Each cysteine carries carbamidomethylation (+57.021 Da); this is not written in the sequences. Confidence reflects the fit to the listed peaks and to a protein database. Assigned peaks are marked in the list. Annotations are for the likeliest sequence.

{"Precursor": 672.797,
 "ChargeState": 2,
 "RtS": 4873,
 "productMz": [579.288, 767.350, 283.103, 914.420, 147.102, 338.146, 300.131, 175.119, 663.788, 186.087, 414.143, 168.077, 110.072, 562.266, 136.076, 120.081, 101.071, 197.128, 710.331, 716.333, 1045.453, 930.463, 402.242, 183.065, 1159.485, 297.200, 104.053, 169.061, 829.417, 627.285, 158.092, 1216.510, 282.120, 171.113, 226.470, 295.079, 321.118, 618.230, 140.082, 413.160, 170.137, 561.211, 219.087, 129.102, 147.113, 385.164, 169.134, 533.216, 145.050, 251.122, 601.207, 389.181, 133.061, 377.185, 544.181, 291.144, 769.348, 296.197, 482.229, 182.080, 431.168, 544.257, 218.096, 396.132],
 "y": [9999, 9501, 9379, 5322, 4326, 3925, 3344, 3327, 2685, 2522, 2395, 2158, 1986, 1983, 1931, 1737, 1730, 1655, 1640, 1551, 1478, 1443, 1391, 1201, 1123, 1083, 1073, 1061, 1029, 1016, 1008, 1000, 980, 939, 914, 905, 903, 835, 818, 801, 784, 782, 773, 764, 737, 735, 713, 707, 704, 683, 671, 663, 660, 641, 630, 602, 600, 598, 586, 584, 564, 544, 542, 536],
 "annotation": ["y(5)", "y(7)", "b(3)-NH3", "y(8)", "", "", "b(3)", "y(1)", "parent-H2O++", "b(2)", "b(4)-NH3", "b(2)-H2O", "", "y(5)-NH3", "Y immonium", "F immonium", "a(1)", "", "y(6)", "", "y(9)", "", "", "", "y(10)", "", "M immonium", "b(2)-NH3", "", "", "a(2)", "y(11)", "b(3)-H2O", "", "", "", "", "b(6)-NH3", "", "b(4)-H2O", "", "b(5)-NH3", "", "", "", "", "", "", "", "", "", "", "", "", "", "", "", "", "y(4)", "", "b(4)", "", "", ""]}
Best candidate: QGNMFGMPSGYR
Confidence: 99%
Competing matches: none found
Precursor neutral mass: 1343.579 Da

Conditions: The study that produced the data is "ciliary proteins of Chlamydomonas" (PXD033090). In terms of species, the sample is from Chlamydomonas reinhardtii. Experimental condition: strain: 21gr (CC-1690, mt+); genotype: wild type; material: cilia. Digest: trypsin. Fragmentation was carried out by HCD, with Q Exactive HF as the instrument.